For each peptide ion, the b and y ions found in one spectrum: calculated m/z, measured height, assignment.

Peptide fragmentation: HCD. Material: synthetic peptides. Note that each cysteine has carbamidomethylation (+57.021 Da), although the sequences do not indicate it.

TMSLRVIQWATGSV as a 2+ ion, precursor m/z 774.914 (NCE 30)
118.086	13	y1
205.118	45	y2
233.095	10	b2
262.140	18	y3
320.127	5	b3
363.187	35	y4
434.225	16	y5
465.265	7	b8++
558.305	31	b9++
558.812	13	y10++
589.313	15	b5
593.824	20	b10++
620.304	12	y6
644.348	7	b11++
688.381	11	b6
716.374	6	b13++
801.465	55	b7
929.524	100	b8
1115.603	48	b9
1116.616	33	y10
1186.640	76	b10
1287.688	32	b11
1316.732	9	y12
1344.709	19	b12

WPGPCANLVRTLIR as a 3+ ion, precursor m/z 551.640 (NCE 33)
175.119	10	y1
284.139	4	b2
341.161	3	b3
492.819	4	y8++
502.335	2	y4
528.338	10	y9++
608.353	14	y10++
656.880	91	y11++
685.390	83	y12++
733.917	100	y13++

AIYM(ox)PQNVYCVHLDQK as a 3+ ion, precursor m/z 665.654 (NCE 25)
185.128	7	b2
275.171	7	y2
348.192	12	b3
390.198	1	y3
495.227	12	b4
503.282	2	y4
531.755	2	y8++
638.311	2	y10++
640.341	3	y5
702.340	2	y11++
739.410	1	y6
750.867	100	y12++
824.385	15	y13++
860.895	3	b14++
899.440	3	y7
905.916	22	y14++
1062.504	4	y8
1161.572	1	y9
1275.615	1	y10
1500.726	2	y12